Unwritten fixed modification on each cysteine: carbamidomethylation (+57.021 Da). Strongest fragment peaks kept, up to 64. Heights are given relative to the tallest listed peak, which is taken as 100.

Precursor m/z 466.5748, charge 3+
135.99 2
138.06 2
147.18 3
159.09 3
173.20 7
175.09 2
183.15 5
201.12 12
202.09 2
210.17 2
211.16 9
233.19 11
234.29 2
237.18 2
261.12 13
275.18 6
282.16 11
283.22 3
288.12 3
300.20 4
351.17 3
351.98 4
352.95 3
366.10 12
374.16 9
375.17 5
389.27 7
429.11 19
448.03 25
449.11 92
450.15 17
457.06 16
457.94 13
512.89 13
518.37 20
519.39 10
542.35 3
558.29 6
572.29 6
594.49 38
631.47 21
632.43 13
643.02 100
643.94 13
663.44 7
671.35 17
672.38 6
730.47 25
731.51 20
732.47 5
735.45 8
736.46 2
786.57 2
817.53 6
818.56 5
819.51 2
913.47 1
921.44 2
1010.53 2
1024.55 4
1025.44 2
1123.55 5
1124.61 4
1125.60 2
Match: LPYPTYWSDKK [almost certain, 99%]
Modifications: none; Share of listed intensity explained: 35%; Cleavages seen: 8 of 10; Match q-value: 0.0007; Species: Saccharomyces cerevisiae
Peak labels: y1 = 147.18, y2 = 275.18, y5 = 663.44, y8 = 1024.55, y8^2+ = 512.89, y9^2+ = 594.49, y10^2+ = 643.02, y10^3+ = 429.11, b2 = 211.16, b3 = 374.16, b5 = 572.29, b6 = 735.45, b7 = 921.44, b9 = 1123.55, a2 = 183.15, Imm-Y = 135.99, Imm-W = 159.09, b6 isotope = 736.46, y8 isotope = 1025.44, b9 isotope = 1124.61

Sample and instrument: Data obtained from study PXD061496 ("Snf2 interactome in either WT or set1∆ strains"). The sample material stems from Saccharomyces cerevisiae. Sample conditions: material: Snf2-GFP affinity purification; extract: GFP nanobody pull-down, in-gel trypsin digest. Protease for the digest: trypsin. MS used: Orbitrap Fusion. Low-resolution MS/MS; allow 0.5 m/z on fragment masses.